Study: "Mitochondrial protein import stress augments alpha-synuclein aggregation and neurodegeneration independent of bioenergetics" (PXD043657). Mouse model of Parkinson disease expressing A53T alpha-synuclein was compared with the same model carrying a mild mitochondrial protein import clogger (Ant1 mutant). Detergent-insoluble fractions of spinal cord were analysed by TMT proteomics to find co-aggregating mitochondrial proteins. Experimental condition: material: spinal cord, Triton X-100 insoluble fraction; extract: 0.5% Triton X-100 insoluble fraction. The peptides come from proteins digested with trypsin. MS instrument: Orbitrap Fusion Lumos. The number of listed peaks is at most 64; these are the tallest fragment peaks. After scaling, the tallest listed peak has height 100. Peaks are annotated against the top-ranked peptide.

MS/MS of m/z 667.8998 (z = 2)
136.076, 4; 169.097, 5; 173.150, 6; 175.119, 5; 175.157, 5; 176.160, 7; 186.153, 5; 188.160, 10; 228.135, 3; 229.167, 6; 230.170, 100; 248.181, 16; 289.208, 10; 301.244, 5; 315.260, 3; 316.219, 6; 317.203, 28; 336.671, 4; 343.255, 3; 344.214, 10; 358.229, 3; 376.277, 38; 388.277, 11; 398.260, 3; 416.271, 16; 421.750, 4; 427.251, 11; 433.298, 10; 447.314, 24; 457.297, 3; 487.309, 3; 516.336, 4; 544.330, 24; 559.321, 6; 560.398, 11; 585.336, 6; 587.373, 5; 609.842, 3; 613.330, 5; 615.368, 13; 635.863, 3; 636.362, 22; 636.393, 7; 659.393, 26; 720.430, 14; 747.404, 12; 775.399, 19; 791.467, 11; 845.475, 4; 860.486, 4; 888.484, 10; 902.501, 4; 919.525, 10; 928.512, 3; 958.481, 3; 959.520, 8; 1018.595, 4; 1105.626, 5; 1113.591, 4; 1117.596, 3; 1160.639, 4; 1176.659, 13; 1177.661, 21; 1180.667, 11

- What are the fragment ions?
  228.135 is int. VQ | 230.170 is intact tag | 289.208 is a1 | 317.203 is b1 | 376.277 is y1 | 388.277 is a2 | 398.260 is b2-H2O | 416.271 is b2 | 447.314 is y2 | 516.336 is a3 | 544.330 is b3 | 560.398 is y3 | 587.373 is a4 | 615.368 is b4 | 720.430 is y4 | 747.404 is a5 | 775.399 is b5 | 791.467 is y5 | 860.486 is a6 | 888.484 is b6 | 902.501 is y6-NH3 | 919.525 is y6 | 959.520 is b7 | 1018.595 is y7

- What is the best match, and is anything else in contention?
  (tmt)-SVQAC(cam)LAK(tmt)
How sure: very high

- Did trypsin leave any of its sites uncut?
  None present.

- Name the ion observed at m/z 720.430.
  Identity of m/z 720.430: y4 - the last 4 residues (CLAK), charge 1+.

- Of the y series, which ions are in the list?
  y1, y2, y3, y4, y5, y6 and y7.

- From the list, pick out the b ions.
  b1, b2, b3, b4, b5, b6 and b7.